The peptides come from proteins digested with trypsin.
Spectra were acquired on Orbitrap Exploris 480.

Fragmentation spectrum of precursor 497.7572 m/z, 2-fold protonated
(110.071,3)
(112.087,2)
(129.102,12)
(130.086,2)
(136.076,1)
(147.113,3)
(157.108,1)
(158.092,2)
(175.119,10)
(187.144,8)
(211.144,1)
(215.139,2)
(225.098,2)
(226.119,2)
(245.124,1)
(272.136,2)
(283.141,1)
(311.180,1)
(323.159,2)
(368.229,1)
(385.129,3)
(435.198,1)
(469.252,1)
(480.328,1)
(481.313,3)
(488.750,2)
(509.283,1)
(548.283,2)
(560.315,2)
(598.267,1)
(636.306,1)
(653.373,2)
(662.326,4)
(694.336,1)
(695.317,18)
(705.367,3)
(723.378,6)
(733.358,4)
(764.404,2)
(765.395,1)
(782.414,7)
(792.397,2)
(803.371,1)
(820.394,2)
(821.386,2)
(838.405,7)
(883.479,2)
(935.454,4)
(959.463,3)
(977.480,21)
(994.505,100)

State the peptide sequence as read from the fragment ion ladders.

Precursor at m/z 497.7572 and 2+, hence neutral mass 993.500 Da.

y ions read from the C-terminal end; the starting point is water plus a proton (19.018):
y1 175.119: +156.101 = R
y ion 560.315: +385.196 = a gap that this step does not resolve
y ion 723.378: +163.063 = Y
y ion 838.405: +115.027 = D
Spacing between the final y ion and MH+: 156.10 = R

b series from the N-terminal end, starting value H+ (1.007):
b2 272.136: +271.129 = tentatively D + R, order unknown
b3 435.198: +163.062 = Y
b4 548.283: +113.085 = L/I
b5 662.326: +114.043 = N
b6 733.358: +71.032 = A
b7 820.394: +87.036 = S
Remainder from the last b ion to MH+ minus water: 156.10 = R

Peptide match RDYINASR; calc. mass 993.499 Da. Telling L from I takes more than these masses.

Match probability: 0.99
Peaks accounted for:
* 112.087 = immonium R-17
* 136.076 = immonium Y
* 157.108 = y1-18
* 158.092 = y1-17
* 175.119 = y1
* 245.124 = y2-17
* 272.136 = b2
* 435.198 = b3
* 488.750 = precursor-18^2
* 548.283 = b4
* 560.315 = y5
* 662.326 = b5
* 705.367 = y6-18
* 723.378 = y6
* 733.358 = b6
* 792.397 = a7
* 803.371 = b7-17
* 820.394 = b7
* 821.386 = y7-17
* 838.405 = y7
* 994.505 = precursor